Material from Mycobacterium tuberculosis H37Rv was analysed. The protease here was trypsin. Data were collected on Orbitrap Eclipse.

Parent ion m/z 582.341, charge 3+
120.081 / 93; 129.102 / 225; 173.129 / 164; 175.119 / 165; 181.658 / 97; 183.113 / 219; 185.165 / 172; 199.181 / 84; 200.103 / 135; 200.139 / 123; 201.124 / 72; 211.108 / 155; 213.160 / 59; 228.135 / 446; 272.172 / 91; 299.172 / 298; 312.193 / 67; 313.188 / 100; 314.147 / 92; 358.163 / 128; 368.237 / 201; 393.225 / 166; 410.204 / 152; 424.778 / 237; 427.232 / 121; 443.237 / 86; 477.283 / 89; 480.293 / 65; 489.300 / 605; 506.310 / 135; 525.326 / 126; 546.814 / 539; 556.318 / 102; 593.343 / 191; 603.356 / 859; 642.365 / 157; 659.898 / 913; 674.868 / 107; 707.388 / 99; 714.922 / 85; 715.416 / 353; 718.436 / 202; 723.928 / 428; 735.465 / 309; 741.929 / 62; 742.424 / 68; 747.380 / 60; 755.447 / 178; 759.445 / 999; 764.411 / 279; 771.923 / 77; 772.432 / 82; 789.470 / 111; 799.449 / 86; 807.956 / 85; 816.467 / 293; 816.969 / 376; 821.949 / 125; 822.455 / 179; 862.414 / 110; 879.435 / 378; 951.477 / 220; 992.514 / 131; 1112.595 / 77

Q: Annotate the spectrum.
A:
175.119 → y_1
200.103 → internal AQ
200.139 → a_2
211.108 → b_2-NH3
228.135 → b_2
272.172 → y_2
299.172 → b_3
313.188 → internal AQL
314.147 → internal NAQ
358.163 → internal IDE
368.237 → y_6^2+
410.204 → b_4-NH3
424.778 → y_7^2+
427.232 → b_4
480.293 → y_8-H2O^2+
489.300 → y_8^2+
525.326 → y_4
546.814 → y_9^2+
603.356 → y_10^2+
659.898 → y_11^2+
714.922 → y_12-H2O^2+
715.416 → y_12-NH3^2+
718.436 → y_6-NH3
723.928 → y_12^2+
735.465 → y_6
759.445 → y_13^2+
807.956 → y_14-NH3^2+
816.467 → y_14^2+
816.969 → y_14^2+ isotope

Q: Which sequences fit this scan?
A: LNAQLIDELPLPRPR, 0.99
Another precursor seems to contribute: AKPTLMLLDGNSLAFR (3+), giving y_3 393.225, y_4 506.310, y_5 593.343, b_6 642.365, y_6 707.388, b_7 755.447, y_7 764.411, y_8 879.435, y_9 992.514